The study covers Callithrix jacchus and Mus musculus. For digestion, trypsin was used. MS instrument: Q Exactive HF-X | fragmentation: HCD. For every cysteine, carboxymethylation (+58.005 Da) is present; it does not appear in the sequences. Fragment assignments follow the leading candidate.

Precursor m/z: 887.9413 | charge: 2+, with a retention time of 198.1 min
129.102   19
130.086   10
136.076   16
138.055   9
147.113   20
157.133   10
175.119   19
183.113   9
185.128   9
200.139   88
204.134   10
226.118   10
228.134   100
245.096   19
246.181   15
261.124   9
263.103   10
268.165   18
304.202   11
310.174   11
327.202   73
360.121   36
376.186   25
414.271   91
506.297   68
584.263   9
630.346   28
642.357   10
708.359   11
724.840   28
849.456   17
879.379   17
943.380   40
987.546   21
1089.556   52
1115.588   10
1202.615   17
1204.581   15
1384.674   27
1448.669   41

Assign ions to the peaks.
y1-H2O = 129.102 | y1-NH3 = 130.086 | imm Y = 136.076 | y1 = 147.113 | a2 = 200.139 | b2 = 228.134 | int. PM[Oxidation] = 245.096 | y2 = 246.181 | int. PY = 261.124 | b3-NH3 = 310.174 | b3 = 327.202 | int. PM[Oxidation]D = 360.121 | y4 = 506.297 | int. PNGLSD = 584.263 | y6 = 708.359 | y13++ = 724.840 | y10 = 1089.556 | y11 = 1204.581 | y13-CH4SO = 1384.674 | y13 = 1448.669

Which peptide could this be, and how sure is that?
NLVPM[Oxidation]DPNGLSDPYVK (99%)

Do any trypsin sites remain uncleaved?
No site was missed.

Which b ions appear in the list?
b2 and b3.

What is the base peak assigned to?
Ion b2 is the peak at m/z 228.134: the first 2 residues (NL), charge 1+.

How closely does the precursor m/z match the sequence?
The calculated m/z comes out at 887.9376, for an error of +4.1 ppm.